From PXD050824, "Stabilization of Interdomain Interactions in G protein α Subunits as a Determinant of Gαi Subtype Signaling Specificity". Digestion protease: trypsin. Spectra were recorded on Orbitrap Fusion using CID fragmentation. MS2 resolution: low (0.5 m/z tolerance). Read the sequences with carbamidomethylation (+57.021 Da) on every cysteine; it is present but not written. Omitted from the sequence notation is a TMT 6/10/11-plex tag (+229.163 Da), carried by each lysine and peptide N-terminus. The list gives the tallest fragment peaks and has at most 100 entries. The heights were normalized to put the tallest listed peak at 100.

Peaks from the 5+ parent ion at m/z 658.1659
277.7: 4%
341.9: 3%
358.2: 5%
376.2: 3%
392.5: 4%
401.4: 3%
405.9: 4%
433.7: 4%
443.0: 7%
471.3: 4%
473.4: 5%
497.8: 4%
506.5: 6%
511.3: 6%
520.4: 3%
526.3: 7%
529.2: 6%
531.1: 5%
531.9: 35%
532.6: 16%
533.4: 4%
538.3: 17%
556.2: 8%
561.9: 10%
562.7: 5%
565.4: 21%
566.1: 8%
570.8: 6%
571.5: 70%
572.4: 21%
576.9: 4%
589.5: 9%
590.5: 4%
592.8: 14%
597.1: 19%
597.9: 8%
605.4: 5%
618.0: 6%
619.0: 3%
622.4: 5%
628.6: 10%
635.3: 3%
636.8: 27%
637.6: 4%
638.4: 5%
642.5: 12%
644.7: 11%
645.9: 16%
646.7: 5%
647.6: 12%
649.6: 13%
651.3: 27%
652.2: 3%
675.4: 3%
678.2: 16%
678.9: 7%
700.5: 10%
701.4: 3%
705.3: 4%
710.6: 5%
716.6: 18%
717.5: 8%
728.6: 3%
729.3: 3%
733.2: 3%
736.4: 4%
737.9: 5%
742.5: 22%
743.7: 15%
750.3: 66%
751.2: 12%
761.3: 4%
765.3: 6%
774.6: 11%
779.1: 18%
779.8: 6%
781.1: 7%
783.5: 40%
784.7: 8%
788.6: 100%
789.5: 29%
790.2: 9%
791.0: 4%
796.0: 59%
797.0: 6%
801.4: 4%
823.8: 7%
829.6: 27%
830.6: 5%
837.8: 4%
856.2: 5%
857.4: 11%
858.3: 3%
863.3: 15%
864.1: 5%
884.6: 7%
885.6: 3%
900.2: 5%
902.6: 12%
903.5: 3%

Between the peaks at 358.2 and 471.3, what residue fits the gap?
The separation is 113.1, consistent with leucine or isoleucine (L/I) at residue mass 113.1.

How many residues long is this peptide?
The peptide has 23 residues.

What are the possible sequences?
QLTQTTHTDKVPGDEDKGINVFR (99%)

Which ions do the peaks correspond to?
  788.6 y12^2+
  750.3 y16^3+
  796.0 y17^3+
  783.5 b5-18
  531.9 y7^2+
  716.6 y15^3+
  678.2 y14^3+
  863.3 y19^3+
  902.6 b6
  700.5 b4
  628.6 b9^2+
  589.5 y8^2+
  784.7 b5-18 M+1
  358.2 b1
  801.4 b5
  471.3 b2
  705.3 y6
  903.5 b6 M+1
  701.4 b4 M+1